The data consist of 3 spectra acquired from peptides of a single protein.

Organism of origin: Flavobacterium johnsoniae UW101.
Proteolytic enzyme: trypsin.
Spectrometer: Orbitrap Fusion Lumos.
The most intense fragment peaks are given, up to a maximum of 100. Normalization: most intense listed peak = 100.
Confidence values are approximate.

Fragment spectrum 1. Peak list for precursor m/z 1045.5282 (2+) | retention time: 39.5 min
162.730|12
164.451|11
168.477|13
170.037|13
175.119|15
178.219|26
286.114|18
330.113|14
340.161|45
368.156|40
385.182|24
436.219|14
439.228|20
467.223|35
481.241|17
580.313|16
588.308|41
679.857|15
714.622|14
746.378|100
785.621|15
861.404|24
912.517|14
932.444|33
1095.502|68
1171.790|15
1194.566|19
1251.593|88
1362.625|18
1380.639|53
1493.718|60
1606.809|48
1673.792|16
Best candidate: VNGGGVILEGVYADGTPNTTR
Conf.: very high
Matched peaks:
* 175.119 = y1
* 588.308 = y5
* 746.378 = y7
* 861.404 = y8
* 932.444 = y9
* 1095.502 = y10
* 1194.566 = y11
* 1251.593 = y12
* 1380.639 = y13
* 1493.718 = y14
* 1606.809 = y15
* 385.182 = b5
* 1362.625 = y13-18
* 368.156 = b5-17
* 467.223 = b6-17
* 580.313 = b7-17
* 286.114 = internal NGGG

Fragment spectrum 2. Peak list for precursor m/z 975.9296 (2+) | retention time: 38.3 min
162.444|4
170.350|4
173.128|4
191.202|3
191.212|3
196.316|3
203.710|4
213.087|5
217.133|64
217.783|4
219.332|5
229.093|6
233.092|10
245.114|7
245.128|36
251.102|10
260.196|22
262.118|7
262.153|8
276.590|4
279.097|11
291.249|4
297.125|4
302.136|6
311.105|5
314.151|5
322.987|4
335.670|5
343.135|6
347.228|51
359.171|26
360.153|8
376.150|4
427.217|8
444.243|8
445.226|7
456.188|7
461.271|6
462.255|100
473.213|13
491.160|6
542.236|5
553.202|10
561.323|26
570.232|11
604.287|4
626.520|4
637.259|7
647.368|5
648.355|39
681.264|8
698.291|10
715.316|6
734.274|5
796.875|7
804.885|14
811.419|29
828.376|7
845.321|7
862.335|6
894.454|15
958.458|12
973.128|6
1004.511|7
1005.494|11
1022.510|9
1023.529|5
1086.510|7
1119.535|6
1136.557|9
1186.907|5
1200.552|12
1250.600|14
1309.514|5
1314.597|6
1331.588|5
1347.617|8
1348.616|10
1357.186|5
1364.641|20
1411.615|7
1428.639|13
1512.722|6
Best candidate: YDPFNNNQM(ox)YSVN(deam)SIK
Conf.: very high
Matched peaks:
* 260.196 = y2
* 347.228 = y3
* 462.255 = y4
* 561.323 = y5
* 648.355 = y6
* 811.419 = y7
* 958.458 = y8
* 1086.510 = y9
* 1200.552 = y10
* 1314.597 = y11
* 1428.639 = y12
* 279.097 = b2
* 376.150 = b3
* 637.259 = b5
* 444.243 = y4-18
* 445.226 = y4-17
* 894.454 = y8-64
* 1022.510 = y9-64
* 1136.557 = y10-64
* 1250.600 = y11-64
* 1364.641 = y12-64
* 1411.615 = y12-17
* 828.376 = y14-17(2+)
* 734.274 = b6-17
* 251.102 = a2
* 213.087 = internal DP
* 217.133 = internal PF-28
* 229.093 = internal NN
* 245.128 = internal PF
* 262.118 = internal FN
* 302.136 = internal SVN(deam)
* 311.105 = internal M(ox)Y
* 343.135 = internal NNN
* 359.171 = internal PFN
* 360.153 = internal DPF
* 473.213 = internal PFNN
* 553.202 = internal NQM(ox)Y
* 715.316 = internal PFNNNQ

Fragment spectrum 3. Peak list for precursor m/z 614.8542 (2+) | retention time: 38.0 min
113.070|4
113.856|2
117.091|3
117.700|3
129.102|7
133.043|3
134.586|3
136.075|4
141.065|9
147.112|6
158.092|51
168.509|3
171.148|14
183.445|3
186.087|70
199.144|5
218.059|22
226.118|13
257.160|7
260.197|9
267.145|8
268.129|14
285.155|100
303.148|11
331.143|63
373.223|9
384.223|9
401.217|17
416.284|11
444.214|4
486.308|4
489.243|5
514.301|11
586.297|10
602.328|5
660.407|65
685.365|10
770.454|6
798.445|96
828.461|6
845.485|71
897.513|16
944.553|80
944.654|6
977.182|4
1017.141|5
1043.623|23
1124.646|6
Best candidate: NAVVGQPFGVLK
Conf.: very high
Matched peaks:
* 147.112 = y1
* 260.197 = y2
* 416.284 = y4
* 660.407 = y6
* 845.485 = y8
* 944.553 = y9
* 1043.623 = y10
* 186.087 = b2
* 285.155 = b3
* 384.223 = b4
* 129.102 = y1-18
* 828.461 = y8-17
* 267.145 = b3-18
* 268.129 = b3-17
* 158.092 = a2
* 257.160 = a3
* 171.148 = internal VV-28
* 199.144 = internal VV
* 226.118 = internal QP
* 401.217 = internal PFGV
* 514.301 = internal PFGVL

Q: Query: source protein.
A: SusC-like TonB-dependent receptor (Fjoh_0403, A5FMY7).

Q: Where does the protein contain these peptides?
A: YDPFNNNQMYSVNSIK (717-732), NAVVGQPFGVLK (850-861), VNGGGVILEGVYADGTPNTTR (958-978).

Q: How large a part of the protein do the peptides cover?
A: That is 49 of 1083 residues, so 5%.